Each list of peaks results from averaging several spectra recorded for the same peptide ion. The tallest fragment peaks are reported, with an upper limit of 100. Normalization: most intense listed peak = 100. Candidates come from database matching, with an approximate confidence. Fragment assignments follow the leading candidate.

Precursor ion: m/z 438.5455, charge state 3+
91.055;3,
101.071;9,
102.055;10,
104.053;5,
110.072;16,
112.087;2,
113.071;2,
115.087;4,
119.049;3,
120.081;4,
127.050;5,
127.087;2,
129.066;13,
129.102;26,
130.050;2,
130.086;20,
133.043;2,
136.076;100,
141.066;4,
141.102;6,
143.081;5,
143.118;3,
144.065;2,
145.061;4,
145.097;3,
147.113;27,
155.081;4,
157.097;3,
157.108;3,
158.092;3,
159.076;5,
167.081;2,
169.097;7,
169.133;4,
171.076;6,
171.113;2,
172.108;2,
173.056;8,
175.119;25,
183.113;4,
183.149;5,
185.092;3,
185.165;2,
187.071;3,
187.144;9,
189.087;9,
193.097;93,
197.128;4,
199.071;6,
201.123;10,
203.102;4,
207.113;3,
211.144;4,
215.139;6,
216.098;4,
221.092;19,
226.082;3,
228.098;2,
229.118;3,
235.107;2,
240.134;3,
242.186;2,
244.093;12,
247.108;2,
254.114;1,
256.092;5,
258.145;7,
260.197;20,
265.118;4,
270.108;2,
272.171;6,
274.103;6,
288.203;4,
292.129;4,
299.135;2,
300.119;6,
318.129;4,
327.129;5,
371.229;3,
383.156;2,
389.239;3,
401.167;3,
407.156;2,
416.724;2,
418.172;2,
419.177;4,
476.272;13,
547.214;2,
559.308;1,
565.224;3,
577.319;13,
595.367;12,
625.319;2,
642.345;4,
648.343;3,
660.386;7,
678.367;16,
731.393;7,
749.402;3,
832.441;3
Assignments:
* 136.076 = immonium Y
* 193.097 = a(2)
* 147.113 = y(1)
* 129.102 = y(1)-18
* 130.086 = y(1)-17
* 260.197 = y(2)
* 221.092 = b(2)
* 678.367 = y(6)
* 577.319 = y(5)
* 476.272 = y(4)
* 129.066 = int. AG
* 244.093 = int. AGD
* 102.055 = immonium E
* 101.071 = int. AG-28
* 189.087 = int. TS
* 173.056 = int. GD
* 731.393 = y(7)-18
* 171.076 = int. TS-18
* 300.119 = int. TSE-18
* 274.103 = int. GDT
* 256.092 = int. GDT-18
* 145.061 = int. GD-28
* 318.129 = int. TSE
* 203.102 = int. TT
* 292.129 = b(3)
* 419.177 = int. TTSE
* 371.229 = y(3)-18
* 185.092 = int. TT-18
* 832.441 = y(8)-18
* 749.402 = y(7)
* 389.239 = y(3)
* 565.224 = b(6)
* 207.113 = int. YA-28
* 547.214 = b(6)-18
* 242.186 = y(2)-18
* 416.724 = y(8)-18^2
* 407.156 = int. YAGD
* 235.107 = int. YA
* 559.308 = y(5)-18
What it could be:
1. GYAGDTATTSEIK - 99%
Bonds covered: 9 of 12; Protein: Osmotically-inducible protein Y (osmY, P0AFH8); Location: 131-143

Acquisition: The sample was sourced from Escherichia coli. Peptides were fragmented with HCD.